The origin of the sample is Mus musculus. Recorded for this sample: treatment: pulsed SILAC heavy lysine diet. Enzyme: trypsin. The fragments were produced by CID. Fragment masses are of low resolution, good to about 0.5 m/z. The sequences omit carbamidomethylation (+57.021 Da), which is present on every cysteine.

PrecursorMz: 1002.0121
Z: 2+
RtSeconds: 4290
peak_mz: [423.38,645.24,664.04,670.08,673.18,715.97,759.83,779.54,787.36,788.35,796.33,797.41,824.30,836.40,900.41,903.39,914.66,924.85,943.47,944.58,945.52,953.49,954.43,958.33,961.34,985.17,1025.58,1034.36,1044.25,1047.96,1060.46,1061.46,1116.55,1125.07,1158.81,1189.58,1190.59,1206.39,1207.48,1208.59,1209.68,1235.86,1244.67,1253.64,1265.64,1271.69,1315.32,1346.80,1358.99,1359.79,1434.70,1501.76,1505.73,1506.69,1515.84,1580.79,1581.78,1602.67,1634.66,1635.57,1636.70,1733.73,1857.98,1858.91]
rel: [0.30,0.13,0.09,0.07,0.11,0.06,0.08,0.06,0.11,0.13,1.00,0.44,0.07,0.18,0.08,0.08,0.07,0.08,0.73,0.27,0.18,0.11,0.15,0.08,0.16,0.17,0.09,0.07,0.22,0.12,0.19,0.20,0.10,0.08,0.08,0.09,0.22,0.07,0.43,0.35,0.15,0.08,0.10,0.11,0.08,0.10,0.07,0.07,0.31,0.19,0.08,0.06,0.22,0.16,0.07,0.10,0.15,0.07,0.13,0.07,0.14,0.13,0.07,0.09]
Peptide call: IGVVQ(deam)FSNDVFPEFYLK
Estimated confidence: 98%
Formula: C97H139N19O27 | Theoretical neutral mass: 2002.0088 Da | Share of listed intensity explained: 53% | Backbone bonds with an ion: 9 of 16 | Species: Mus musculus | Precursor neutral mass: 2002.010 Da | Residues the ladder does not order: I1-V3, N8-D9, P12-F14, Y15-K17
Assignments:
- y3, 423.38
- b6, 645.24
- y6, 796.33
- y6 iso1, 797.41
- y7, 943.47
- y7 iso1, 944.58
- b9, 961.34
- b10, 1060.46
- b11-H2O, 1189.58
- b11-NH3, 1190.59
- b11, 1207.48
- b11 iso1, 1208.59
- y10-H2O, 1253.64
- y10, 1271.69
- y12, 1505.73
- y12 iso1, 1506.69
- b14, 1580.79
- y13, 1634.66
- y13 iso1, 1635.57
- y14, 1733.73